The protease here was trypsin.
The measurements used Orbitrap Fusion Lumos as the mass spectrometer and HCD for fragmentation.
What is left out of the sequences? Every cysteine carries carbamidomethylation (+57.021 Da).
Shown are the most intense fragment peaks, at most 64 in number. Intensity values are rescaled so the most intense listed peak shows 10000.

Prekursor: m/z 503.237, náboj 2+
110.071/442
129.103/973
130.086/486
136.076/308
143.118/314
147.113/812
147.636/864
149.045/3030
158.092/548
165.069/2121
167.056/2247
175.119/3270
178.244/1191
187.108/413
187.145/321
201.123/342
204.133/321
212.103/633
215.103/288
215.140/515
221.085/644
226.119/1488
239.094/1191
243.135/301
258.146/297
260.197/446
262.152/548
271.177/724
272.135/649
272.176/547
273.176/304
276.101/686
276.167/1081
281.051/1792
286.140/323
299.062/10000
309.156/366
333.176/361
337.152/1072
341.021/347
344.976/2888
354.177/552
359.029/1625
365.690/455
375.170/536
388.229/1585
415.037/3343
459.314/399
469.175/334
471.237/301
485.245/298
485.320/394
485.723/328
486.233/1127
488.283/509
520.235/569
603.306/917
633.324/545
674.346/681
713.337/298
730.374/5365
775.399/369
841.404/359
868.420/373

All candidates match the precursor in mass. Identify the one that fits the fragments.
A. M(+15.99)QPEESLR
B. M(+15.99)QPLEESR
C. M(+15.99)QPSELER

M(+15.99)QPLEESR, candidate B. Looking at matched b and y ions, we get 5 for A, 8 for B and 5 for C.

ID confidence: 99%
Ions assigned:
730.374 → y6
175.119 → y1
486.233 → b4
276.101 → b2
212.103 → b2-CH4SO
520.235 → y4
262.152 → y2
158.092 → y1-NH3
633.324 → y5
365.690 → y6++
309.156 → b3-CH4SO
841.404 → y7-NH3
471.237 → precursor-CH4SO++